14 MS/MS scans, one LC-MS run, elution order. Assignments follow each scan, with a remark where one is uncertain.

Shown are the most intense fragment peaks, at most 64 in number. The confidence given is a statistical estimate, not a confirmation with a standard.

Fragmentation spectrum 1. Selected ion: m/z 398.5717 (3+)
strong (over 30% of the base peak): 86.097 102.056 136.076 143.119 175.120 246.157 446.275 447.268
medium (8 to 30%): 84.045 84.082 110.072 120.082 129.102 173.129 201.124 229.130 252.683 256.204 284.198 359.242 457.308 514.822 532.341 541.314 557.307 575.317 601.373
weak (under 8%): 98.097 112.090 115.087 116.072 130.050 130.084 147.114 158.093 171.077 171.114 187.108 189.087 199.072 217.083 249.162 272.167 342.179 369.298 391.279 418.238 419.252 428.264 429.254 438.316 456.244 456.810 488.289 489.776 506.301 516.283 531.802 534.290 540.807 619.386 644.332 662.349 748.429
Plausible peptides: {"IK(me)LYSESLAR": 0.90}
Calculated monoisotopic mass: 1192.6816 Da
Share of listed intensity explained: 64%
Fragment annotation: 84.045 [imm E-H2O] | 86.097 [imm L/I] | 102.056 [imm E] | 136.076 [imm Y] | 158.093 [y1-NH3] | 173.129 [internal SL-CO] | 175.120 [y1] | 189.087 [internal SE-CO] | 199.072 [internal SE-H2O] | 201.124 [internal SL] | 217.083 [internal SE] | 229.130 [y2-NH3] | 246.157 [y2] | 256.204 [b2] | 359.242 [y3] | 418.238 [b7²⁺] | 428.264 [y4-H2O] | 446.275 [y4] | 506.301 [internal K(me)LYS] | 531.802 [y9-H2O²⁺] | 540.807 [y9²⁺] | 557.307 [y5-H2O] | 575.317 [y5] | 601.373 [b5-H2O] | 619.386 [b5] | 662.349 [y6] | 748.429 [b6]

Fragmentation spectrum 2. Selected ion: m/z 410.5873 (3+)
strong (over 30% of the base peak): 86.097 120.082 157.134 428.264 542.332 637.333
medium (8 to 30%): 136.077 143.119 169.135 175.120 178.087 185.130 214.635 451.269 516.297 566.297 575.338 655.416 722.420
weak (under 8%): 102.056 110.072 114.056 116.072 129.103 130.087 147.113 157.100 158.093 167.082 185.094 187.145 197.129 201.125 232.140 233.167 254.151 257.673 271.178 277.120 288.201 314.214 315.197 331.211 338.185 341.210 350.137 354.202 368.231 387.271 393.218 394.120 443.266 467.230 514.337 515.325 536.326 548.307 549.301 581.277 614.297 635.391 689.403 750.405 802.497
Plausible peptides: {"SAK(me2)AGVIFPVGR": 0.85}
Calculated monoisotopic mass: 1228.7292 Da
Share of listed intensity explained: 45%
Protein: Core histone macro-H2A.1 (MACROH2A1, O75367)
Fragment annotation: 86.097 [imm L/I] | 120.082 [imm F] | 158.093 [y1-NH3] | 169.135 [internal PV-CO] | 175.120 [y1] | 197.129 [internal PV] | 214.635 [y4²⁺] | 232.140 [y2] | 254.151 [internal PVG] | 315.197 [b3] | 331.211 [y3] | 368.231 [b4-H2O] | 428.264 [y4] | 443.266 [b5] | 514.337 [a6] | 542.332 [b6] | 575.338 [y5] | 655.416 [b7] | 802.497 [b8]

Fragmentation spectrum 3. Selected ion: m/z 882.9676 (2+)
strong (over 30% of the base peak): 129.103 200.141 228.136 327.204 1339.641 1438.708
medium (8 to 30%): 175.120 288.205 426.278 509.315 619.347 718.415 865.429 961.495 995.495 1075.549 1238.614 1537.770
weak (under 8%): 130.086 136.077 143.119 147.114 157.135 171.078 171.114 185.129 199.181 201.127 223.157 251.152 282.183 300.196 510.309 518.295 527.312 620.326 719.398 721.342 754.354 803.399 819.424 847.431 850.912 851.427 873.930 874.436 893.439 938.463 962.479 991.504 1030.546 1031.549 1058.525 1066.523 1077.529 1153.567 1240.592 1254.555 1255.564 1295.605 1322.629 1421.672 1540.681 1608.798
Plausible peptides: {"(cam)-VAVVTYNNEVTTEIR": 0.85}
Calculated monoisotopic mass: 1763.9054 Da
Share of listed intensity explained: 78%
Protein: Collagen alpha-3(VI) chain (COL6A3, P12111)
Fragment annotation: 129.103 [a1] | 136.077 [imm Y] | 143.119 [internal AV-CO] | 171.114 [internal AV] | 175.120 [y1] | 200.141 [a2] | 228.136 [b2] | 282.183 [internal VVT-H2O] | 288.205 [y2] | 300.196 [internal VVT] | 327.204 [b3] | 426.278 [b4] | 509.315 [b5-H2O] | 518.295 [y4] | 527.312 [b5] | 619.347 [y5] | 718.415 [y6] | 874.436 [p-NH3²⁺] | 961.495 [y8] | 1058.525 [y9-NH3] | 1075.549 [y9] | 1238.614 [y10] | 1322.629 [y11-NH3] | 1339.641 [y11] | 1421.672 [y12-NH3] | 1438.708 [y12] | 1537.770 [y13] | 1608.798 [y14]

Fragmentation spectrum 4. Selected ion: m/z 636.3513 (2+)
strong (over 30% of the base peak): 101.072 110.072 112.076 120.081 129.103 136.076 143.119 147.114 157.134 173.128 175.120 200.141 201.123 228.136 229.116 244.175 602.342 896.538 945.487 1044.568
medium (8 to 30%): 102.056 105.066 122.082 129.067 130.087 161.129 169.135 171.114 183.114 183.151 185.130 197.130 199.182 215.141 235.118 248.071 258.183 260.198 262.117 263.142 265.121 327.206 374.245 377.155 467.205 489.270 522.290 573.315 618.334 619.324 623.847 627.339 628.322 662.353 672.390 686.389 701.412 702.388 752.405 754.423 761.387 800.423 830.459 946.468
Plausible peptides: {"K(fo)AVDEAADALLK": 0.90}
Calculated monoisotopic mass: 1270.6769 Da
Share of listed intensity explained: 27%
Protein: MICOS complex subunit MIC60 (IMMT, Q16891)
Fragment annotation: 102.056 [imm E] | 129.103 [a1] | 130.087 [y1-NH3] | 147.114 [y1] | 200.141 [a2] | 228.136 [b2] | 260.198 [y2] | 327.206 [b3] | 627.339 [p-H2O²⁺] | 701.412 [y7] | 830.459 [y8] | 945.487 [y9] | 1044.568 [y10]

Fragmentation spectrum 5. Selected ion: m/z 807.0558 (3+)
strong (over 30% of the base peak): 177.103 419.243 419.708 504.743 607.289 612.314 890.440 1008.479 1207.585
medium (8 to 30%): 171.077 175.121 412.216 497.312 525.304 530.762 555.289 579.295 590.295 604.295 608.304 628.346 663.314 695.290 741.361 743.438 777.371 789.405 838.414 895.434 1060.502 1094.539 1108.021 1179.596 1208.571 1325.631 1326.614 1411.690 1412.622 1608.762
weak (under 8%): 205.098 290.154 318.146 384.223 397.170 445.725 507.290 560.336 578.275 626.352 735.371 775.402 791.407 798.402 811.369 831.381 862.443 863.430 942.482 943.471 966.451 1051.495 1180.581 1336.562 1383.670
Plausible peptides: {"GFP(ox)GLEGHP(ox)GLP(ox)GFP(ox)GPEGPP(ox)GP(ox)R": 0.35, "GFP(ox)GLEGHP(ox)GLP(ox)GFP(ox)GPEGP(ox)P(ox)GPR": 0.35}
The site of the modification is ambiguous.
Fragment annotation for the first candidate: 171.077 [internal P(ox)G] | 175.121 [y1] | 177.103 [a2] | 205.098 [b2] | 290.154 [a3] | 318.146 [b3] | 419.708 [y8²⁺] | 504.743 [y10²⁺] | 555.289 [y5] | 578.275 [y11²⁺] | 604.295 [b12²⁺] | 607.289 [internal P(ox)GLEGH] | 612.314 [y6] | 663.314 [y13²⁺] | 741.361 [y7] | 811.369 [b8] | 838.414 [y8] | 895.434 [y9] | 966.451 [y19²⁺] | 1008.479 [y10] | 1051.495 [y21²⁺] | 1094.539 [b11] | 1108.021 [y22²⁺] | 1207.585 [b12] | 1325.631 [y13] | 1383.670 [a14] | 1411.690 [b14] | 1608.762 [y16]

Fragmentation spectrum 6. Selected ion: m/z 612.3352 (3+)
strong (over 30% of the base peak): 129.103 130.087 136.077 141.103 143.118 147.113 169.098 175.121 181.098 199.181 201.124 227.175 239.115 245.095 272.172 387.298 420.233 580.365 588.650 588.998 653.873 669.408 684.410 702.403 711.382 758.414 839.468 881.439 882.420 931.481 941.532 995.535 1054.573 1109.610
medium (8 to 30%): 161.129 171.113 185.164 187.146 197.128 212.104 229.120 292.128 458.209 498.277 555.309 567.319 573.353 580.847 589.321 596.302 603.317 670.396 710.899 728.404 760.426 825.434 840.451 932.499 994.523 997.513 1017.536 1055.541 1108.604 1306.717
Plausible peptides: unidentified

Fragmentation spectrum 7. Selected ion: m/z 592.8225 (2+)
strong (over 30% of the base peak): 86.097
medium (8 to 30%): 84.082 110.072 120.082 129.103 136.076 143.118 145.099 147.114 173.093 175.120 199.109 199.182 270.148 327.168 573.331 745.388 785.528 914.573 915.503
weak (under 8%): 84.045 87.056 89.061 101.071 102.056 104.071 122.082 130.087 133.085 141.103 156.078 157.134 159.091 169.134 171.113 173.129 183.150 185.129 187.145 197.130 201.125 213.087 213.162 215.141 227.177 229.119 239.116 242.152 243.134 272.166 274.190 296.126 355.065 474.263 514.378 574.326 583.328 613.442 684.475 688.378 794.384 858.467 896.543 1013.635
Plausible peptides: {"(fo)-GLAGLGDVAEVR": 0.85}
Calculated monoisotopic mass: 1183.6197 Da
Share of listed intensity explained: 49%
Protein: Glycogen phosphorylase, brain form (PYGB, P11216)
Fragment annotation: 84.045 [imm E-H2O] | 86.097 [imm L/I] | 102.056 [imm E] | 157.134 [internal LA-CO] | 171.113 [a2] | 175.120 [y1] | 185.129 [internal LA] | 199.109 [b2] | 201.125 [internal EV-CO] | 229.119 [internal EV] | 242.152 [a3] | 270.148 [b3] | 274.190 [y2] | 327.168 [b4] | 474.263 [y4] | 573.331 [y5] | 688.378 [y6] | 745.388 [y7] | 858.467 [y8] | 915.503 [y9]

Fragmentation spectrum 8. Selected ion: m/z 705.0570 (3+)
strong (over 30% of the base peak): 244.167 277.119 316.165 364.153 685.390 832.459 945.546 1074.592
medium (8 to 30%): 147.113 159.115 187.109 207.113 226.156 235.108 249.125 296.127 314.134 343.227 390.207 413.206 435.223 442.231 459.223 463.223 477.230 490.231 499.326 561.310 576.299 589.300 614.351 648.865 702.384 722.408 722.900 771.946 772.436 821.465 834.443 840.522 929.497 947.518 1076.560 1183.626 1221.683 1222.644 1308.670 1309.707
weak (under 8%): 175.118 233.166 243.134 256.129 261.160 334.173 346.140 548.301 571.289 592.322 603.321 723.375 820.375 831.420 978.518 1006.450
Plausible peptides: {"ASPSEVVFLDDIGANLK(me)PAR": 0.25, "ASPSEVVFLDD(me)IGANLKPAR": 0.05, "ASPSEVVFLD(me)DIGANLKPAR": 0.05}
The site of the modification is ambiguous.
Fragment annotation for the first candidate: 175.118 [y1] | 256.129 [b3] | 592.322 [y11²⁺] | 648.865 [y12²⁺] | 722.408 [y13²⁺] | 771.946 [y14²⁺] | 821.465 [y15²⁺] | 840.522 [y8] | 929.497 [y17²⁺] | 1183.626 [y11]

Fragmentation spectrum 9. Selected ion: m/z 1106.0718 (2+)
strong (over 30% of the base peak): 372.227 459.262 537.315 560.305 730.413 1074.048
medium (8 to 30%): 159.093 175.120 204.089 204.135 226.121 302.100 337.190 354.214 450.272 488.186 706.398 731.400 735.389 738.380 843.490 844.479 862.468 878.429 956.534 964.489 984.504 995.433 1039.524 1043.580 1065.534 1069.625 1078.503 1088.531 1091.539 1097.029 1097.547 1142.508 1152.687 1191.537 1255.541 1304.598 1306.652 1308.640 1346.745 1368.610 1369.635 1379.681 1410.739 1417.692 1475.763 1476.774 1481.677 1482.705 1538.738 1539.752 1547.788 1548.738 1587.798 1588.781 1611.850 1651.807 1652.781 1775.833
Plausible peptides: {"DEGWLAEH(cam)M(ox)LILGITSPAGK": 0.65, "DEGWLAE(cam)HM(ox)LILGITSPAGK": 0.05}
The site of the modification is ambiguous.
Fragment annotation for the first candidate: 159.093 [imm W] | 204.135 [y2] | 226.121 [internal PAG] | 302.100 [b3] | 354.214 [y4-H2O] | 372.227 [y4] | 459.262 [y5] | 488.186 [b4] | 560.305 [y6] | 730.413 [y8] | 843.490 [y9] | 862.468 [y16²⁺] | 995.433 [b8] | 1039.524 [y19-H2O²⁺] | 1097.547 [p-NH3²⁺] | 1255.541 [b10] | 1368.610 [b11] | 1538.738 [b13] | 1539.752 [b13 isotope] | 1651.807 [b14]

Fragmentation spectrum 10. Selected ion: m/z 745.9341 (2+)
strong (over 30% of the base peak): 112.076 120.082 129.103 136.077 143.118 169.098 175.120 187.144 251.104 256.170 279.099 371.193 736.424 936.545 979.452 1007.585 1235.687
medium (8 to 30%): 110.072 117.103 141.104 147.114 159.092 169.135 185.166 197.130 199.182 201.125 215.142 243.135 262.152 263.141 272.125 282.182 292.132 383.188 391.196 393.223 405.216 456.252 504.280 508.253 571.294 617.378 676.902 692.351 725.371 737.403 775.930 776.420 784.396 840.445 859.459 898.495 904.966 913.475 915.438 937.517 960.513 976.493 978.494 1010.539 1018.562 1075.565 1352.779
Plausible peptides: {"VK(fo)DLATVYVDVLK": 0.90}
Calculated monoisotopic mass: 1489.8392 Da
Share of listed intensity explained: 20%
Protein: Apolipoprotein A-I (APOA1, P02647)
Fragment annotation: 129.103 [y1-H2O] | 136.077 [imm Y] | 147.114 [y1] | 256.170 [b2] | 371.193 [b3] | 736.424 [y6] | 737.403 [p-NH3²⁺] | 936.545 [y8] | 1007.585 [y9] | 1235.687 [y11]

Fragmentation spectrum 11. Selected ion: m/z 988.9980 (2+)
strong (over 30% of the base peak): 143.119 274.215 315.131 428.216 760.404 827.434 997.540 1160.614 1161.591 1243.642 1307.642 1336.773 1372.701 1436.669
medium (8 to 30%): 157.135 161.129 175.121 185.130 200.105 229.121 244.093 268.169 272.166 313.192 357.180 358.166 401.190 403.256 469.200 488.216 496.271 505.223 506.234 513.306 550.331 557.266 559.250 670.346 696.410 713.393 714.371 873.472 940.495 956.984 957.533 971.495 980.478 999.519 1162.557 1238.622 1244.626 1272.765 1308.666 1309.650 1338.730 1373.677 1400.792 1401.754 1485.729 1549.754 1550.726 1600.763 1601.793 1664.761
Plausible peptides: not identified

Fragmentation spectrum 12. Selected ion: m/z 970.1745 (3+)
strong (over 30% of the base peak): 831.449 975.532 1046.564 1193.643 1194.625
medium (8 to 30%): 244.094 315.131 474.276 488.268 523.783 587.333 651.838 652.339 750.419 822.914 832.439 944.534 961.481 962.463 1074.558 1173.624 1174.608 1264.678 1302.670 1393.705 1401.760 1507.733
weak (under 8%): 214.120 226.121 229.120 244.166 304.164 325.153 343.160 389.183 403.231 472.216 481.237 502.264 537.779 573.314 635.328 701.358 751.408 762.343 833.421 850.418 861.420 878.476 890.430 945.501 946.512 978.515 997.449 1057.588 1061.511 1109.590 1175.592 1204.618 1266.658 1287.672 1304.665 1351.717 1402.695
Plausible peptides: {"AGLSLK(me)DM(ox)DLVEVNEAFAPQYLAVER": 0.40, "AGLSLKDM(ox)D(me)LVEVNEAFAPQYLAVER": 0.35, "AGLSLKD(me)M(ox)DLVEVNEAFAPQYLAVER": 0.10}
The site of the modification is ambiguous.
Protein: 3-ketoacyl-CoA thiolase, mitochondrial (ACAA2, P42765)
Fragment annotation for the first candidate: 214.120 [internal VN] | 226.121 [internal PQ] | 229.120 [y4-NH3²⁺] | 244.094 [internal NE] | 304.164 [y2] | 315.131 [internal NEA] | 325.153 [internal EVN-H2O] | 343.160 [internal EVN] | 389.183 [internal PQY] | 403.231 [y3] | 474.276 [y4] | 481.237 [b9²⁺] | 488.268 [y8²⁺] | 523.783 [y9²⁺] | 537.779 [b10²⁺] | 651.838 [b12²⁺] | 652.339 [b12²⁺ isotope] | 701.358 [b13²⁺] | 750.419 [y6] | 822.914 [b15²⁺] | 878.476 [y7] | 961.481 [b9] | 975.532 [y8] | 1046.564 [y9] | 1074.558 [b10] | 1173.624 [b11] | 1193.643 [y10] | 1264.678 [y11] | 1302.670 [b12] | 1393.705 [y12] | 1507.733 [y13]

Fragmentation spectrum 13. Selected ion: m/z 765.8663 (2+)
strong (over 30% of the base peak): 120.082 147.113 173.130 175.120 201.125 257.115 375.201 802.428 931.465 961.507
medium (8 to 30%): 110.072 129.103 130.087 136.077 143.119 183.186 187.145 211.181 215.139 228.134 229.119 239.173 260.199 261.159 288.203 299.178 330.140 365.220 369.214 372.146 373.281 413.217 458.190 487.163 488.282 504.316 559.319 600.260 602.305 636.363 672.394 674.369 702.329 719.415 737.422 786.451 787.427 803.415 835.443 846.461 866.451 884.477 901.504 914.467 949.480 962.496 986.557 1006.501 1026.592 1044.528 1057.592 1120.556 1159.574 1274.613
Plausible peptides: {"(fo)-EVDDLEQWIAER": 0.90}
Calculated monoisotopic mass: 1529.6998 Da
Share of listed intensity explained: 25%
Protein: Spectrin beta chain, non-erythrocytic 1 (SPTBN1, Q01082)
Fragment annotation: 175.120 [y1] | 229.119 [a2] | 257.115 [b2] | 372.146 [b3] | 375.201 [y3] | 487.163 [b4] | 488.282 [y4] | 600.260 [b5] | 674.369 [y5] | 802.428 [y6] | 931.465 [y7] | 1044.528 [y8] | 1159.574 [y9] | 1274.613 [y10]

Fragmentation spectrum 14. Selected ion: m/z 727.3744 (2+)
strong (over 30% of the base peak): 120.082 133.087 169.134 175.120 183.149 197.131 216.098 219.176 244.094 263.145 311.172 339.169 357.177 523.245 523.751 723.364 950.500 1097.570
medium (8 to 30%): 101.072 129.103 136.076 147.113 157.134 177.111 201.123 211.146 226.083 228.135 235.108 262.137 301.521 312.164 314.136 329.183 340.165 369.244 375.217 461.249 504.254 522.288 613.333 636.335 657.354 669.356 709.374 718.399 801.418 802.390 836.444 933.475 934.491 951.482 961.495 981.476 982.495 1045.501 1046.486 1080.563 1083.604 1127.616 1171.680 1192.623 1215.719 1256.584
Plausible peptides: {"(fo)-NTLFNLSNFLDK": 0.85}
Calculated monoisotopic mass: 1452.7249 Da
Share of listed intensity explained: 44%
Fragment annotation: 120.082 [imm F] | 129.103 [y1-H2O] | 147.113 [y1] | 201.123 [internal LS] | 216.098 [a2] | 226.083 [b2-H2O] | 228.135 [internal NL] | 244.094 [b2] | 262.137 [y2] | 329.183 [a3] | 339.169 [b3-H2O] | 357.177 [b3] | 375.217 [y3] | 504.254 [b4] | 522.288 [y4] | 636.335 [y5] | 723.364 [y6] | 836.444 [y7] | 933.475 [y8-NH3] | 950.500 [y8] | 1097.570 [y9] | 1192.623 [b10]

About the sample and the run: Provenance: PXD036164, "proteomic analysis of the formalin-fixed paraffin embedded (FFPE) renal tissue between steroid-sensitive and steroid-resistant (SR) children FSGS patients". Sample from Homo sapiens. FFPE sections deparaffinized (xylene, ethanol series), lysed/reduced/alkylated at 99°C, trypsin digested, C18 desalted; EASY-nLC 1200 C18 75 min gradient on Q Exactive HF-X, DDA, HCD. The digestion used trypsin. These are HCD spectra.